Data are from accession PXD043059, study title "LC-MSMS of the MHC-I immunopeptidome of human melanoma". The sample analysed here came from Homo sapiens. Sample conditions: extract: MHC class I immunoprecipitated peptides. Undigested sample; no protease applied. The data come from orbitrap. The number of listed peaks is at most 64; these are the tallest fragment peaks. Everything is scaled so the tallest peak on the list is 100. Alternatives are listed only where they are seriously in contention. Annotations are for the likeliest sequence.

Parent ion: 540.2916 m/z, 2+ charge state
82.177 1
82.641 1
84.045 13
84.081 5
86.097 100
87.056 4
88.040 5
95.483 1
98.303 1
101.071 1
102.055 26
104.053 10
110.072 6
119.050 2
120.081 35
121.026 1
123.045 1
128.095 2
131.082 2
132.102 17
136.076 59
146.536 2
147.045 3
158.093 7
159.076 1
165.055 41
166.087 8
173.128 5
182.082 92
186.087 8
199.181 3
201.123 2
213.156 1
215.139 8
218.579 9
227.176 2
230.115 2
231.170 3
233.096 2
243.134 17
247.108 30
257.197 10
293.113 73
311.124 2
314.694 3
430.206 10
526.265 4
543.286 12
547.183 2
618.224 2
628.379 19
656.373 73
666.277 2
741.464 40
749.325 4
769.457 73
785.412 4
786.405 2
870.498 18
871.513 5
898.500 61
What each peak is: 182.082 (y1 +Y); 311.124 (y2 +E); 159.076 (b2 +GT); 430.206 (b4 +DR); 543.286 (b5 +L); 656.373 (b6 +L); 769.457 (b7 +I); 898.500 (b8 +E); 293.113 (y2-H2O); 526.265 (b5-NH3); 131.082 (a2); 628.379 (a6); 741.464 (a7); 199.181 (int. LL-CO); 215.139 (int. IE-CO); 227.176 (int. LL); 243.134 (int. IE); 84.045 (imm(E-H2O)); 86.097 (imm(L/I)); 88.040 (imm(D)); 102.055 (imm(E)); 136.076 (imm(Y))
Potential peptides: {"GTDRLLIEY": 0.99}
Precursor mass error: +2.6 ppm
Matched intensity: 72%
Bonds covered: 6 of 8
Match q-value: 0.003
Measured neutral mass: 1078.569 Da